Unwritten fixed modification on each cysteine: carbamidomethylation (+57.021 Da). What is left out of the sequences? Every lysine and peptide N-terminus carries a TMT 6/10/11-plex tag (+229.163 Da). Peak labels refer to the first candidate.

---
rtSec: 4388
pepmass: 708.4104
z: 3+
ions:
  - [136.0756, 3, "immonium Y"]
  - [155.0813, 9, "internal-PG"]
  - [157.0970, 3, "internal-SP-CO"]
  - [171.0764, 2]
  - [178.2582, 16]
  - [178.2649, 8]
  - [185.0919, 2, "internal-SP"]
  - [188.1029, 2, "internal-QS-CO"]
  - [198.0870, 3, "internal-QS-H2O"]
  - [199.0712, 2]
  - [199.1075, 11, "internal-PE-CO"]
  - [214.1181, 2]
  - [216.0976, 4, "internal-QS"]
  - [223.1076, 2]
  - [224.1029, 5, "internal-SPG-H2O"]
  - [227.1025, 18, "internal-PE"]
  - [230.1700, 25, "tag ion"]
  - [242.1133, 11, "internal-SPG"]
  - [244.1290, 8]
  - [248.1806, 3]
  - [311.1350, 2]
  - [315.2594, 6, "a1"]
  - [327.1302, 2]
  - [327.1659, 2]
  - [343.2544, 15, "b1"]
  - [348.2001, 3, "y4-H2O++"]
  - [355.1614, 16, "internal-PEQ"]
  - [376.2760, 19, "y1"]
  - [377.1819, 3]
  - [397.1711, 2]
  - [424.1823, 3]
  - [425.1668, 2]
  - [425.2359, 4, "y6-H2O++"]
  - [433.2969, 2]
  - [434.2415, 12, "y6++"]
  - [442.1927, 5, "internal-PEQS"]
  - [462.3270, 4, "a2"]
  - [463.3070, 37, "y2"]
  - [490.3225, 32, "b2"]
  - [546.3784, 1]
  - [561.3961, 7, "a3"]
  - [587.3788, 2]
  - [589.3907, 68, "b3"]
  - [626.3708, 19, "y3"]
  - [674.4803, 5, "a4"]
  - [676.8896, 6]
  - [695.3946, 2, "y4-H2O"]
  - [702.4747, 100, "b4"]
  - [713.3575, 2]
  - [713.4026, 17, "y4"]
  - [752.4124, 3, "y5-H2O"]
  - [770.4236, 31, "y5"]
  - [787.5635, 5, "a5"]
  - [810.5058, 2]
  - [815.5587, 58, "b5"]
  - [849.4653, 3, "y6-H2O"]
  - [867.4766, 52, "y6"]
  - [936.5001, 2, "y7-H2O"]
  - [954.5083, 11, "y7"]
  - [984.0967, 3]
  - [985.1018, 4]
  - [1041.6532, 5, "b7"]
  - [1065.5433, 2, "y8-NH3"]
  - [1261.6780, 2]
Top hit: LFVLLPEQSPGSYSK (99%)
PTMs: only the fixed ones
Formula: C94[13C]8H161N19[15N]2O27
Monoisotopic mass: 2122.2080 Da
Share of listed intensity explained: 89%
Precursor neutral mass: 2122.209 Da
Order taken from the database: P6-E7

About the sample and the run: Taxon: Cricetulus griseus. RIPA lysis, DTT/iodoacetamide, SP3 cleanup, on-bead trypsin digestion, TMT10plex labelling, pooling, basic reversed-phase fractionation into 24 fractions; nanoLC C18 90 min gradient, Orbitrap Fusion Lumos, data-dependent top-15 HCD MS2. The sample: tmt channels: CHO-K1-IgG cells, CHL-YN-IgG cells, lung tissue (triplicates); fraction: 23. Digestion protease: trypsin. The fragmentation method was HCD, and the measurements were made on Orbitrap Fusion Lumos.